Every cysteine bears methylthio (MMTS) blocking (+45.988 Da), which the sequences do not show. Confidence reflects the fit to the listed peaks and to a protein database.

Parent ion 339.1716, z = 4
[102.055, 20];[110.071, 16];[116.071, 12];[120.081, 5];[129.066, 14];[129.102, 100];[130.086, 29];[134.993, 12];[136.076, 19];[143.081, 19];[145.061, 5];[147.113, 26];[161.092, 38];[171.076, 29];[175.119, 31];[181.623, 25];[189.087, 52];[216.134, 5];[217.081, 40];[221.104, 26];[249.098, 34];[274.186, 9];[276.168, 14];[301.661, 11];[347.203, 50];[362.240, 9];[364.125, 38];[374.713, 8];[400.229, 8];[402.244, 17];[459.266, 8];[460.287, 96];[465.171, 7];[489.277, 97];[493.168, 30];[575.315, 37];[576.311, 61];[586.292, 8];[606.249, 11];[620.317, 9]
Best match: [Gln->pyro-Glu]-QHDELKEESKK
Match probability: 0.99
Modified residues: cyclisation to pyroglutamate on the N-terminus; Calculated mass: 1352.6572 Da; Precursor error: +0.1 ppm; Explained intensity: 37%; Bond coverage: 7 of 10; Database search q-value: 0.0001; Protein: Myosin-2 (MYO2, P19524); Species: Saccharomyces cerevisiae; Precursor neutral mass: 1352.657 Da; Stretches of unproven order: Q1-H2, S9-K10
Matched peaks: 129.102 y1-H2O, 364.125 b3, 249.098 b2, 493.168 b4, 130.086 y1-NH3, 147.113 y1, 221.104 a2, 181.623 y3 2+, 102.055 immonium E, 110.071 immonium H, 606.249 b5, 301.661 y5-H2O 2+, 362.240 y3, 620.317 y5, 374.713 y6 2+, 465.171 a4

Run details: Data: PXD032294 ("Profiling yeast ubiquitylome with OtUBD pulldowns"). The biological source of the sample is Saccharomyces cerevisiae. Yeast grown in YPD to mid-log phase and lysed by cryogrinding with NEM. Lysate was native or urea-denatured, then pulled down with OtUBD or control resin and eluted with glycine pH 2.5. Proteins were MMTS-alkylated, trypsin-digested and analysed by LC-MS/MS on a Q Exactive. Recorded for this sample: material: whole cell lysate, affinity pulldown eluate; medium: YPD; time: mid-exponential phase. Peptides were produced with trypsin as the protease. Measured on Q Exactive.